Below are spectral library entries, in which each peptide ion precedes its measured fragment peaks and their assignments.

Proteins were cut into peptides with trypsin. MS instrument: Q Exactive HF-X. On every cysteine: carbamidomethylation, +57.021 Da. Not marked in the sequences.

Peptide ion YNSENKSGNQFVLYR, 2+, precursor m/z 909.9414
110.0710	3	?
129.1020	17	?
130.0860	3	?
136.0750	28	immonium Y
147.1120	5	?
175.1190	21	y1
202.0820	4	internal-NS
209.0910	2	?
217.0820	5	internal-SE
226.1180	8	?
233.0920	9	?
243.1450	11	internal-NK
244.1650	5	?
250.1180	4	a2
261.0870	5	b2-NH3
278.1130	22	b2
283.1390	3	?
321.1560	4	y2-NH3
331.1240	6	internal-NSE
337.1500	3	a3
338.1810	18	y2
347.1350	6	b3-H2O
365.1450	9	b3
434.2380	3	y3-NH3
449.1650	3	?
451.2660	25	y3
476.1770	6	b4-H2O
494.1870	5	b4
550.3340	12	y4
572.3050	4	?
591.2020	3	b5-NH3
606.3290	7	y10^2+
608.2290	4	b5
663.3500	10	y11^2+
697.4020	12	y5
718.8640	3	y12-H2O^2+
719.2970	3	b6-NH3
727.8690	5	y12^2+
736.3220	3	b6
762.3840	4	y13-H2O^2+
762.8760	5	y13-NH3^2+
771.3880	26	y13^2+
788.3170	3	?
819.8960	5	y14-NH3^2+
823.3560	8	b7
825.4590	8	y6
828.4080	12	y14^2+
833.8950	4	?
892.4240	8	?
900.9370	11	precursor-H2O^2+
901.4280	39	precursor-NH3^2+
939.5020	9	y7
996.5240	47	y8
1065.5450	5	y9-H2O
1066.5341	5	y9-NH3
1083.5560	100	y9
1194.6210	2	y10-NH3
1211.6510	24	y10
1308.6660	5	y11-NH3
1325.6940	26	y11
1368.6130	3	b12
1454.7350	6	y12
1524.7390	2	y13-NH3
1541.7670	9	y13
Estimated probability: 99%

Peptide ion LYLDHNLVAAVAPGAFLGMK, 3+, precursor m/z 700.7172
102.0550	7	?
104.0530	13	immonium M
110.0720	24	immonium H
115.0870	6	?
120.0810	42	immonium F
129.1020	32	y1-H2O
130.0860	9	y1-NH3
136.0760	64	immonium Y
143.1180	11	internal-VA-CO
147.1130	13	y1
155.0810	7	internal-PG
159.1130	25	?
171.1130	13	internal-VA
173.1280	34	?
175.1190	30	?
187.1080	7	?
201.1230	29	?
226.1180	16	internal-APG
242.1500	9	internal-VAA
249.1600	10	a2
263.1020	7	?
335.1750	12	y3
345.1910	7	?
359.2400	8	?
373.1870	14	internal-PGAF
410.7220	43	y8^2+
418.7390	8	?
421.2310	9	?
444.2920	7	?
448.2590	13	y4
458.2770	7	?
470.7700	9	?
486.2720	7	internal-PGAFL
515.3330	9	?
520.2830	7	b9^2+
543.2920	8	internal-PGAFLG
595.3270	10	y5
598.3350	6	?
635.8520	15	?
666.3650	6	y6
673.3570	9	?
674.3350	6	?
691.3680	26	?
723.3850	27	y7
734.2480	12	?
756.3670	19	b6
820.4380	100	y8
836.4730	19	?
837.4480	21	?
869.4510	26	b7
891.4750	23	y9
926.4710	13	?
928.4960	10	?
936.5200	9	?
940.4900	8	?
968.5200	17	b8
997.5100	11	?
1007.5510	6	?
1011.5250	8	?
1039.5570	24	b9
1041.5031	15	?
1110.5940	42	b10
1154.5970	13	?
1225.6300	7	?
Estimated probability: 99%

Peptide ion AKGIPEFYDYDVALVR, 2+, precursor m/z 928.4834
101.0710	9	?
102.0550	7	immonium E
110.0710	28	?
120.0810	23	immonium F
129.1020	100	?
130.0860	15	?
136.0760	38	immonium Y
143.1180	7	?
147.1130	17	?
155.1180	4	?
157.1340	6	?
167.0810	6	?
169.1330	6	?
171.1120	5	?
173.1280	6	?
175.1190	21	y1
183.1130	6	b2-NH3
183.1490	16	?
185.0920	7	?
185.1650	4	?
187.1440	6	?
197.1280	6	?
199.1070	10	?
200.1390	22	b2
201.1230	5	?
211.1440	8	?
213.0870	5	?
214.1180	9	?
215.1390	5	?
226.1180	5	?
226.1550	7	?
227.1020	19	?
239.1140	8	?
239.1500	7	b3-H2O
240.1340	8	b3-NH3
242.1500	5	?
244.1650	23	?
257.1600	13	b3
258.1440	6	?
265.1180	5	?
274.1870	6	y2
298.1760	6	?
299.2070	11	internal-KGI
327.2020	45	?
341.1450	7	?
342.2490	33	a4
370.2440	13	b4
374.1710	5	internal-PEF
557.3760	16	y5
582.3350	15	?
617.2880	8	?
629.3030	4	?
715.4490	4	?
743.8660	7	y12^2+
835.4670	15	y7
879.5040	21	?
950.4950	8	y8
1064.5820	7	?
1113.5551	12	y9
1245.6500	4	?
1260.6260	14	y10
1389.6630	7	y11
1486.7200	91	y12
1656.8230	6	y14
Estimated probability: 99%